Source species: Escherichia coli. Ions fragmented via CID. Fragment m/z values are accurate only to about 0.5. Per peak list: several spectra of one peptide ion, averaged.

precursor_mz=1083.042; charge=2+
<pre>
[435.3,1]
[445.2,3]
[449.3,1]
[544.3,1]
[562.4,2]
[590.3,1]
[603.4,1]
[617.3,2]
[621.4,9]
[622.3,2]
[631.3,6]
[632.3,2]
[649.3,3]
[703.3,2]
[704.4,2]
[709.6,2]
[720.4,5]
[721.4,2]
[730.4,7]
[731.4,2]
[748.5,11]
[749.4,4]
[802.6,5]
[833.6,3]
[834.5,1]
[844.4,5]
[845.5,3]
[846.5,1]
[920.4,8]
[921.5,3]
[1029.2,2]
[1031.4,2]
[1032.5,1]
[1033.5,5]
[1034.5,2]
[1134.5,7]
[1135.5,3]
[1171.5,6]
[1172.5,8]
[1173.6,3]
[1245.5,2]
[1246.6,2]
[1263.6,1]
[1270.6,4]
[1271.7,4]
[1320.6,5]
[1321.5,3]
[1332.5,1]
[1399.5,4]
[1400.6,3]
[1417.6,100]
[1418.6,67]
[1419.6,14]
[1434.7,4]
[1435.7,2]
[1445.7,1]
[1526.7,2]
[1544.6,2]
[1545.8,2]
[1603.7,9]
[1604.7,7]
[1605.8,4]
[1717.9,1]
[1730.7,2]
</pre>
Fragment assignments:
y7 621.4
y7 iso1 622.3
y8-NH3 703.3
b6-H2O 730.4
b6-H2O iso1 731.4
b6 748.5
b6 iso1 749.4
y10 920.4
y10 iso1 921.5
b9 1031.4
b9 iso1 1032.5
y11 1033.5
y11 iso1 1034.5
y12 1134.5
y12 iso1 1135.5
y14 1320.6
y14 iso1 1321.5
y15 1417.6
y15 iso1 1418.6
b13 1445.7
b14-H2O 1526.7
b14 1544.6
y16 1603.7
y16 iso1 1604.7
Possible sequences:
* VSFDLWPGETLSLVGESGSGK 0.99
Modifications: none
Calculated monoisotopic mass: 2164.0688 Da
Matched intensity: 68%
Cleavages seen: 8 of 20
Taxon: Escherichia coli